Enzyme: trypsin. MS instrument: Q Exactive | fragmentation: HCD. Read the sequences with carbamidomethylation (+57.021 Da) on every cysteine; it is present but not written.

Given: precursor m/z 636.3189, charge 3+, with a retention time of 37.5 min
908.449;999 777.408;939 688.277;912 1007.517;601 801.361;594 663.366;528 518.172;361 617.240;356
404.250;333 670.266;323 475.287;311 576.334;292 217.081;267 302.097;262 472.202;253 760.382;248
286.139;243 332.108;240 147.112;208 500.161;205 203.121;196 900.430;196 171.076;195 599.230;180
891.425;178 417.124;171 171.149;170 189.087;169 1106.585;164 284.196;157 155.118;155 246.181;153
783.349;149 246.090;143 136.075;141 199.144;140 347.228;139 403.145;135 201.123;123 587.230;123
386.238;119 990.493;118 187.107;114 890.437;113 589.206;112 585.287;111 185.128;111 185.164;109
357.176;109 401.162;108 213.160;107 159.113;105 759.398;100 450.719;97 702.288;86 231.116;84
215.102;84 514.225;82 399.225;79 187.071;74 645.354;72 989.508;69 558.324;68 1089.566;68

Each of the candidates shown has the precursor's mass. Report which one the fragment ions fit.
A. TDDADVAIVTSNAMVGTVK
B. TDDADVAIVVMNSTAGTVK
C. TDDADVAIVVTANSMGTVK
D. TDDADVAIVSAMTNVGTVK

B

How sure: 99%
Annotation:
* 908.449 = y9
* 777.408 = y8
* 688.277 = b7
* 1007.517 = y10
* 801.361 = b8
* 663.366 = y7
* 518.172 = b5
* 617.240 = b6
* 404.250 = y4
* 670.266 = b7-H2O
* 475.287 = y5
* 576.334 = y6
* 217.081 = b2
* 302.097 = int. DDA
* 760.382 = y8-NH3
* 286.139 = int. ADV
* 332.108 = b3
* 147.112 = y1
* 500.161 = b5-H2O
* 203.121 = int. VM-CO
* 900.430 = b9
* 599.230 = b6-H2O
* 891.425 = y9-NH3
* 417.124 = int. DDAD
* 171.149 = int. VV-CO
* 189.087 = a2
* 1106.585 = y11
* 284.196 = int. VAI
* 246.181 = y2
* 783.349 = b8-H2O
* 246.090 = int. MN
* 199.144 = int. VV
* 347.228 = y3
* 403.145 = b4
* 201.123 = int. TV
* 386.238 = y4-H2O
* 990.493 = y10-NH3
* 187.107 = int. DV-CO
* 890.437 = y9-H2O
* 185.128 = int. AI
* 185.164 = int. IV-CO
* 357.176 = int. ADVA
* 213.160 = int. IV
* 759.398 = y8-H2O
* 231.116 = int. VM
* 215.102 = int. DV
* 399.225 = int. DVAI
* 187.071 = int. DA
* 645.354 = y7-H2O
* 989.508 = y10-H2O
* 558.324 = y6-H2O
* 1089.566 = y11-NH3